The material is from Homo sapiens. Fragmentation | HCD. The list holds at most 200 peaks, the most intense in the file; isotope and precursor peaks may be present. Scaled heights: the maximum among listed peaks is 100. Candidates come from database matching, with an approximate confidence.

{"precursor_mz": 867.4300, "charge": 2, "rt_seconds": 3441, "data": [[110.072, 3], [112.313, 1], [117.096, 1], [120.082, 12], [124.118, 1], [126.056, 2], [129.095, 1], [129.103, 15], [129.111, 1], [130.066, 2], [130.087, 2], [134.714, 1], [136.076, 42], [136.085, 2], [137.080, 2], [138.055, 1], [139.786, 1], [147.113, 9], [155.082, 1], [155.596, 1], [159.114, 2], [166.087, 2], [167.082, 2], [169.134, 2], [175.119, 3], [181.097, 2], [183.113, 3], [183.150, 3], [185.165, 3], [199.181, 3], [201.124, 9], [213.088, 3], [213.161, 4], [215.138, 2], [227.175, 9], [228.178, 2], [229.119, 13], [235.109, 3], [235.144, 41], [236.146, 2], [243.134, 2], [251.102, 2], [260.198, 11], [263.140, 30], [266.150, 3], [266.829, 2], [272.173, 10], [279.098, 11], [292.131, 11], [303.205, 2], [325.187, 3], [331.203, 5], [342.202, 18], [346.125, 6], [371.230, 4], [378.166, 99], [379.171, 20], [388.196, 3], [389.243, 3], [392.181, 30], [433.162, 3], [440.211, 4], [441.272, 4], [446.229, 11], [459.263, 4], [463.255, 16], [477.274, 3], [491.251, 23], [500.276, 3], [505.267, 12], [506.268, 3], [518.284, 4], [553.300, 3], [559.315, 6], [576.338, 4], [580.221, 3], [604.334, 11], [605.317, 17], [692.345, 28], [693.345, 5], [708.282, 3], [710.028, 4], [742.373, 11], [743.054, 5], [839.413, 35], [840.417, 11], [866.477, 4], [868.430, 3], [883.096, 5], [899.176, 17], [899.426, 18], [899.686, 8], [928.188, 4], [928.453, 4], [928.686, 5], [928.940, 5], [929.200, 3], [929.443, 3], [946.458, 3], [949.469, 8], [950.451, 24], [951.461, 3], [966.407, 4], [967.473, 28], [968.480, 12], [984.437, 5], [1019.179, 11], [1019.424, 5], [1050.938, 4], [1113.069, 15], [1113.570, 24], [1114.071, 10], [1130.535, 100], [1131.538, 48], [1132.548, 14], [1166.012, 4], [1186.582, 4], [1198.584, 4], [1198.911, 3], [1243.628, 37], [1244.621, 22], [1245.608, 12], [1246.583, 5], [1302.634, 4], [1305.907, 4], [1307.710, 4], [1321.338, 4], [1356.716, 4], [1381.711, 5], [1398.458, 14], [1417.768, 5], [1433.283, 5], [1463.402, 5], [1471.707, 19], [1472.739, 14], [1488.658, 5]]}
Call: VYDLLYQFSSEELK, highly likely
Mods: none
Molecular formula: C81H120N16O26
Mass error: -6.1 ppm
Intensity explained: 68%
Backbone bonds with an ion: 12 of 13
Taxon: Homo sapiens
Precursor neutral mass: 1732.845 Da
Labelled peaks:
m/z 147.113: y1
m/z 260.198: y2
m/z 389.243: y3
m/z 518.284: y4
m/z 605.317: y5
m/z 692.345: y6
m/z 839.413: y7
m/z 967.473: y8
m/z 1130.535: y9
m/z 1243.628: y10
m/z 1356.716: y11
m/z 263.140: b2
m/z 378.166: b3
m/z 491.251: b4
m/z 604.334: b5
m/z 129.103: y1-H2O
m/z 130.087: y1-NH3
m/z 371.230: y3-H2O
m/z 500.276: y4-H2O
m/z 949.469: y8-H2O
m/z 950.451: y8-NH3
m/z 1198.584: b10-H2O
m/z 235.144: a2
m/z 463.255: a4
m/z 576.338: a5
m/z 199.181: internal LL-CO
m/z 201.124: internal DL-CO
m/z 215.138: internal EL-CO
m/z 227.175: internal LL
m/z 229.119: internal DL
m/z 235.109: internal FS
m/z 243.134: internal EL
m/z 251.102: internal YD-CO
m/z 279.098: internal YD
m/z 292.131: internal YQ
m/z 342.202: internal DLL
m/z 346.125: internal SEE
m/z 392.181: internal YDL
m/z 505.267: internal YDLL
m/z 120.082: imm(F)
m/z 136.076: imm(Y)
m/z 137.080: imm(Y) 13C
m/z 228.178: internal LL 13C
m/z 236.146: a2 13C
m/z 379.171: b3 13C
m/z 506.268: internal YDLL 13C
m/z 693.345: y6 13C
m/z 840.417: y7 13C
m/z 951.461: y8-NH3 13C
m/z 968.480: y8 13C
m/z 1131.538: y9 13C
m/z 1132.548: y9 13C2
m/z 1244.621: y10 13C